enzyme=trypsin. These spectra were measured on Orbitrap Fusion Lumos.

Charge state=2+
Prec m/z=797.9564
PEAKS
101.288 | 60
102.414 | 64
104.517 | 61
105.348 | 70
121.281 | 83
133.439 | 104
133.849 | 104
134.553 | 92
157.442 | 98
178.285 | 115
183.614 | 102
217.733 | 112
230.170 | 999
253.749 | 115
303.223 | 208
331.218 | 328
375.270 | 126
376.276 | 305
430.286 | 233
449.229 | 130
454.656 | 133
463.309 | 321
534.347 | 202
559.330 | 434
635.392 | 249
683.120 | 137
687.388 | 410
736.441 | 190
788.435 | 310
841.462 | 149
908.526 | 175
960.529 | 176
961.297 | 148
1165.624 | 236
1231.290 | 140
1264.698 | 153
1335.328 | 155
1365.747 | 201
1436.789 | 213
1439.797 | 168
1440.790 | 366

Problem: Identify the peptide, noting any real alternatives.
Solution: [TMT6plex]-TVEQTATTASK[TMT6plex]
Est. probability: 0.99

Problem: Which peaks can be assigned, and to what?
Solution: y1 = 376.276; y2 = 463.309; y3 = 534.347; y4 = 635.392; y5 = 736.441; y7 = 908.526; y9 = 1165.624; y10 = 1264.698; b1 = 331.218; b2 = 430.286; b3 = 559.330; b4 = 687.388; b5 = 788.435; b7 = 960.529; b6-18 = 841.462; a1 = 303.223; tag ion = 230.170

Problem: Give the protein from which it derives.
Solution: U1 small nuclear ribonucleoprotein A (LOC119876667, A0A8C0PKY1), residues 112 to 122; it is shared, with other genes numbering 1.